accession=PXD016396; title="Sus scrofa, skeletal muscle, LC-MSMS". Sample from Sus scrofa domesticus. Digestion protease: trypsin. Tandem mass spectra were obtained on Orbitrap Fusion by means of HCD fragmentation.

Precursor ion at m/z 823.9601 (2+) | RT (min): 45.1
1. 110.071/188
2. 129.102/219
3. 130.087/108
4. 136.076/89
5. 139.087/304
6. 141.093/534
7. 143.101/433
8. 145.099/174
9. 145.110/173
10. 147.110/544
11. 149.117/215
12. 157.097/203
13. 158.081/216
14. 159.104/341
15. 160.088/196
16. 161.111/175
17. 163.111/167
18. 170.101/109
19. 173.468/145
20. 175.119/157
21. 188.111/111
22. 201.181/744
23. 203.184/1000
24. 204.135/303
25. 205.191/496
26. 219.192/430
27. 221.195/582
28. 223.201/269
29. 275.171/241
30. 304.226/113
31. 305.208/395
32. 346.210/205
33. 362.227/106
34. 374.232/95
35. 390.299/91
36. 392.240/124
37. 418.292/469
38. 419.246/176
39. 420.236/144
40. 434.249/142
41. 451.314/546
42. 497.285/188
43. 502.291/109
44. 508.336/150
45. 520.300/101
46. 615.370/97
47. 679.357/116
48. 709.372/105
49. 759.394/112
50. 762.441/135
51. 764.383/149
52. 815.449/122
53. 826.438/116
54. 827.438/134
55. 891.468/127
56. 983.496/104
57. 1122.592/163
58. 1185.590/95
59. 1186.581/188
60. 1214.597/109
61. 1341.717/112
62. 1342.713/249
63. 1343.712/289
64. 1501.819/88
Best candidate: [+304.2054]-TNLEEFASK[+304.2054]
Est. probability: 70%
Next best: [+304.2054]-SQGRGGANGGIRGR (10%)
The evidence is split between these peptides.
Observed mass: 1645.906 Da
Fragment matches for the leading candidate:
y5-H2O 2+	434.249
y1	451.314
b2-H2O	502.291
b2	520.300
b3-H2O	615.370
b4	762.441
parent-NH3 2+	815.449
b5	891.468